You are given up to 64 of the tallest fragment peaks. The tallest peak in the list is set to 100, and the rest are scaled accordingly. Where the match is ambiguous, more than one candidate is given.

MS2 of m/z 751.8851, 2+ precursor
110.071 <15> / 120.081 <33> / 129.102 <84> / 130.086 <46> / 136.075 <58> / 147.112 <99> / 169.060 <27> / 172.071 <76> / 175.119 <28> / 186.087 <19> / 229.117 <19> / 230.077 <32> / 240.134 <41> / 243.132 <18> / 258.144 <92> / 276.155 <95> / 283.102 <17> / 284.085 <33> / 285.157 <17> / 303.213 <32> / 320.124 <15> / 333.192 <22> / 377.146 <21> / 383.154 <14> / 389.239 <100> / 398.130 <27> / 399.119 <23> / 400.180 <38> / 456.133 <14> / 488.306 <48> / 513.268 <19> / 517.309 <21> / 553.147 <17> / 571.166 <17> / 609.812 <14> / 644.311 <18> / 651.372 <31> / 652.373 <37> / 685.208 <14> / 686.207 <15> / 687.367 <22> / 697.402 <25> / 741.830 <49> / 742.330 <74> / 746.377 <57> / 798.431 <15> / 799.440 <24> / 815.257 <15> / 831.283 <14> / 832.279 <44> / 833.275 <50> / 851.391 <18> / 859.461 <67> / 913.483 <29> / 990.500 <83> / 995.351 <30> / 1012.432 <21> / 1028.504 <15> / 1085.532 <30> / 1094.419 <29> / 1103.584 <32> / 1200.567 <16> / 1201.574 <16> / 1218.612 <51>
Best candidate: GNIDLMLNDVDRK, 99%
Modified residues: none
Chemical formula: C62H107N19O22S
Calculated monoisotopic mass: 1501.7559 Da
Share of listed intensity explained: 36%
Bond coverage: 10 of 12
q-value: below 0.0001
Protein match: Leucine-rich PPR motif-containing protein, mitochondrial (A0A7M7LV84)
Organism: Nasonia vitripennis
Order taken from the database: G1-N2, N8-D9
Peak annotations: 147.112 [y1], 303.213 [y2], 517.309 [y4], 746.377 [y6], 859.461 [y7], 990.500 [y8], 1103.584 [y9], 1218.612 [y10], 609.812 [y10^2], 172.071 [b2], 285.157 [b3], 400.180 [b4], 513.268 [b5], 644.311 [b6], 1085.532 [b10], 129.102 [y1-H2O], 130.086 [y1-NH3], 383.154 [b4-NH3]

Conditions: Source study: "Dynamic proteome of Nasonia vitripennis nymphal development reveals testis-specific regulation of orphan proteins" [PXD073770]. Organism: Nasonia vitripennis. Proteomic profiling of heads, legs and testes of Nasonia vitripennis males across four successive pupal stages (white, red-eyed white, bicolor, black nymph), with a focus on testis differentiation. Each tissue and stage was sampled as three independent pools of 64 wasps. Proteins were digested with trypsin. What were the spectra measured on? Q Exactive HF.